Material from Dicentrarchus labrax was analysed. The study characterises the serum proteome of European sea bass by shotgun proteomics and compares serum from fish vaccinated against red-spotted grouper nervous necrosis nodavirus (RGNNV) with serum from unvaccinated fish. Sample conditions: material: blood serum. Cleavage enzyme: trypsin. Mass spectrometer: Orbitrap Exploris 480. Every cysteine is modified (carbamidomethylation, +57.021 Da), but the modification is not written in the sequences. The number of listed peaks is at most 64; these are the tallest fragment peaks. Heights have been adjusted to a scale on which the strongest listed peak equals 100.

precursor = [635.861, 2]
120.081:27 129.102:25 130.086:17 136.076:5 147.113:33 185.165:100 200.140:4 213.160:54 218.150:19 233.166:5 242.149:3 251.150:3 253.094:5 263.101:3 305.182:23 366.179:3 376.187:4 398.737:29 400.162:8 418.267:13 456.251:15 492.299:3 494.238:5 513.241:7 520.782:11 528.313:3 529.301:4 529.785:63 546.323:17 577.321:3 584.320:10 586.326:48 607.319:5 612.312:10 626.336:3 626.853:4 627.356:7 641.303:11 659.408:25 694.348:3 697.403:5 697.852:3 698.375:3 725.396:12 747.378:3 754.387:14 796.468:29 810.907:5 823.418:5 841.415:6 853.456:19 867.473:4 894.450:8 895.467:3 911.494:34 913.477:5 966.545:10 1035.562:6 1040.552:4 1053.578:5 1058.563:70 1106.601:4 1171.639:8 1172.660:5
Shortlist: {"VLFDHLQLSAK": 0.99}
Modifications: none
Elemental formula: C59H95N15O16
Matched peaks:
mz,ion
147.11,y1
218.15,y2
305.18,y3
418.27,y4
546.32,y5
659.41,y6
796.47,y7
398.74,y7++
911.49,y8
456.25,y8++
1058.56,y9
529.79,y9++
1171.64,y10
586.33,y10++
213.16,b2
612.31,b5
725.40,b6
853.46,b7
966.55,b8
1053.58,b9
129.10,y1-H2O
130.09,y1-NH3
200.14,y2-H2O
528.31,y5-H2O
529.30,y5-NH3
1040.55,y9-H2O
520.78,y9-H2O++
577.32,y10-H2O++
1035.56,b9-H2O
1106.60,b10-H2O
185.17,a2
584.32,a5
697.40,a6
626.85,parent-H2O++
242.15,internal LQ
251.15,internal HL
253.09,internal DH
263.10,internal FD
366.18,internal DHL
376.19,internal LFD
400.16,internal FDH
494.24,internal DHLQ
513.24,internal LFDH
120.08,immonium F